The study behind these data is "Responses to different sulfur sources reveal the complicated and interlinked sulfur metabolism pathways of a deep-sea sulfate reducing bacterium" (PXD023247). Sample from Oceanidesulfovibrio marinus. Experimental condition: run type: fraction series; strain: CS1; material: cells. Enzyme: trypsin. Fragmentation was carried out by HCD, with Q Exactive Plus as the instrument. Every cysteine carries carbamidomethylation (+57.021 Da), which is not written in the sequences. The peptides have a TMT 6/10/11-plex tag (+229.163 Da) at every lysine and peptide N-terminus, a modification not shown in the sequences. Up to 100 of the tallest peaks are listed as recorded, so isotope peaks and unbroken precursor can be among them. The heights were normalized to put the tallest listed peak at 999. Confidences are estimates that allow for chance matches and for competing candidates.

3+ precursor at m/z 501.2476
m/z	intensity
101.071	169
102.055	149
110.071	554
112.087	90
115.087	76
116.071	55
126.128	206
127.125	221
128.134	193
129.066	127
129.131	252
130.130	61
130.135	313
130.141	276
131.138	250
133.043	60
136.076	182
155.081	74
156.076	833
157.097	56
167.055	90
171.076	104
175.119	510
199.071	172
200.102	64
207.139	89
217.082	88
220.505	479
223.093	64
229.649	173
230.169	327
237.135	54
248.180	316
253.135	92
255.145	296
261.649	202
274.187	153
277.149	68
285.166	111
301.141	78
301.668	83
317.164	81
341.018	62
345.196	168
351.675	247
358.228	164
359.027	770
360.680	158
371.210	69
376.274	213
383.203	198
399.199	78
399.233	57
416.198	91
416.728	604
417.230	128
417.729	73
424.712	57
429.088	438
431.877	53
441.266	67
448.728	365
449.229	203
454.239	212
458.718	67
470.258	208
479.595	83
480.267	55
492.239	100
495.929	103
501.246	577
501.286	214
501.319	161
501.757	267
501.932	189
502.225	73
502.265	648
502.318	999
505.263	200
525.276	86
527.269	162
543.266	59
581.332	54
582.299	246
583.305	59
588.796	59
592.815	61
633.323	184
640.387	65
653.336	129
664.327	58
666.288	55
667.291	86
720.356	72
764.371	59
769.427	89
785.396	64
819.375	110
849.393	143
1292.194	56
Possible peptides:
1. QM[Oxidation]QSEAGAAGAVH | high
PTMs: oxidation on M2 | Calculated mass: 1500.7194 Da | Matched intensity: 37% | Cleavages seen: 11 of 12 | Species: Oceanidesulfovibrio marinus | Observed mass: 1500.721 Da | Cleavage: one end was not made by the enzyme | Order taken from the database: G10-A11
Assignments:
156.076  y1 +H
255.145  y2 +V
383.203  y4 +GA
454.239  y5 +A
525.276  y6 +A
582.299  y7 +G
653.336  y8 +A
358.228  b1 +Q
505.263  b2 +M[Oxidation]
633.323  b3 +Q
720.356  b4 +S
849.393  b5 +E
237.135  y2-H2O
764.371  y9-H2O
441.266  b2-CH4SO
785.396  b5-CH4SO
501.246  precursor^3+
200.102  int. AGA
101.071  immonium Q
102.055  immonium E
110.071  immonium H
230.169  tag ion
126.128  reporter ion
127.125  reporter ion
128.134  reporter ion
129.131  reporter ion
130.130  reporter ion
130.135  reporter ion
130.141  reporter ion
131.138  reporter ion
583.305  y7 iso1